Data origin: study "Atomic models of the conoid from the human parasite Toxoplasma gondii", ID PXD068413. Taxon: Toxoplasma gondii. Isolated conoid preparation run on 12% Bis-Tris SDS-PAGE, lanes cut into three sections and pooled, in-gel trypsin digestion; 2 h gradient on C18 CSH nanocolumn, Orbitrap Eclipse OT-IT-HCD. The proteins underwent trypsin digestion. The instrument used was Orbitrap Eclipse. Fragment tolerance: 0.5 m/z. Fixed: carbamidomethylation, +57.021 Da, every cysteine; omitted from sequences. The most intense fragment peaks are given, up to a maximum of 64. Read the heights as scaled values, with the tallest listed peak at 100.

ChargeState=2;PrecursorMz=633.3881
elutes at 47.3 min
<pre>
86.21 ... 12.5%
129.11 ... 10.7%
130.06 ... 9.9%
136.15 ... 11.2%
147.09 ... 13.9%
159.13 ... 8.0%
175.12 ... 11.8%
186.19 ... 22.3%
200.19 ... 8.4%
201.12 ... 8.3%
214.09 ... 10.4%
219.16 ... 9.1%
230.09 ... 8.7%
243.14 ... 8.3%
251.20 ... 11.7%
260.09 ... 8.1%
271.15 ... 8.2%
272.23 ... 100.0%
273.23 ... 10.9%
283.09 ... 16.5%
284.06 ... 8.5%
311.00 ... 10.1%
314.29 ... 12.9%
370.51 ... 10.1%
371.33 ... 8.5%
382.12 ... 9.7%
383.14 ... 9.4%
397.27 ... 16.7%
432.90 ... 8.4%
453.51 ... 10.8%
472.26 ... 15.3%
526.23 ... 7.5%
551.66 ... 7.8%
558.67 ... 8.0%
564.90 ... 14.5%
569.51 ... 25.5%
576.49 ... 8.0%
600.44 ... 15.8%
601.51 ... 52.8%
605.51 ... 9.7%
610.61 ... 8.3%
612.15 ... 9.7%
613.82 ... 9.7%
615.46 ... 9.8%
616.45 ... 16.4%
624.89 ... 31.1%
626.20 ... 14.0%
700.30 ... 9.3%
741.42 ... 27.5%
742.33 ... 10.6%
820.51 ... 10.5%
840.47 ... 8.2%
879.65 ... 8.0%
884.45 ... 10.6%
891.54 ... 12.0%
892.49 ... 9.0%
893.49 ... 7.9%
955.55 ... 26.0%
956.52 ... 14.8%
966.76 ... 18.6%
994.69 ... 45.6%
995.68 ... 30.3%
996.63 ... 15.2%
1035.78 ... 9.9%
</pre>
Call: NVGVILLREPR 0.99
Molecular formula: C56H100N18O15; Matched intensity: 29%; Bond coverage: 5 of 10; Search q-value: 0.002; Source protein: Uncharacterized protein (TGME49_266080, S8EZ69); Protein's organism: Toxoplasma gondii; Order not shown by the fragments: V4-E9
Interpreted peaks: imm L/I at 86.21, y1 at 175.12, a2 at 186.19, b2 at 214.09, a3 at 243.14, b3 at 271.15, y2 at 272.23, y10^2+ at 576.49, b9 at 994.69, y8 at 995.68, y8 13C at 996.63